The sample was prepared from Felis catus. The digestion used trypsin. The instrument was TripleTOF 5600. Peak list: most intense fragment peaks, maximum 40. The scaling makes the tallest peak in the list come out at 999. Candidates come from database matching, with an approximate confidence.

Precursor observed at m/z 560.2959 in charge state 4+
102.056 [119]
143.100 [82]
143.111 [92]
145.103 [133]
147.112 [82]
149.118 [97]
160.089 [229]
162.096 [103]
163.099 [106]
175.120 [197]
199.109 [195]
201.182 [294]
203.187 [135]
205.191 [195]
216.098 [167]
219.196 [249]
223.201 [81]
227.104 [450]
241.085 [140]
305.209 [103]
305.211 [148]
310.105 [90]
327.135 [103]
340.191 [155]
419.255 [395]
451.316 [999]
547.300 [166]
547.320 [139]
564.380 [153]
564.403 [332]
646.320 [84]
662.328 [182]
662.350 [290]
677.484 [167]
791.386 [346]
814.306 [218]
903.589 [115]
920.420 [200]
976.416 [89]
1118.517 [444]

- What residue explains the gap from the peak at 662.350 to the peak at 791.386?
  The observed gap, 129.036, agrees with the residue mass of glutamate (E), 129.043.

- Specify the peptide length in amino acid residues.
  The peptide has 14 residues.

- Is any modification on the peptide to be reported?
  Yes, specifically an iTRAQ 8-plex tag on the N-terminus and an iTRAQ 8-plex tag on K14.

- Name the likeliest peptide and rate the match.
    [+304.2054]-NQDEESQEAPELLK[+304.2054] - very strong, 99%

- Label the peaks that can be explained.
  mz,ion
102.056,E immonium
305.211,whole tag
419.255,b1
451.316,y1
547.320,b2
564.403,y2
662.350,b3
677.484,y3
791.386,b4
903.589,y5
920.420,b5

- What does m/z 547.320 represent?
  mz=547.320; ion=b2; description=the first 2 residues (NQ), charge 1+

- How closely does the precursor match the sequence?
  A theoretical m/z of 560.2982 puts the error at -4.1 ppm.

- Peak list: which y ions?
  y1, y2, y3 and y5.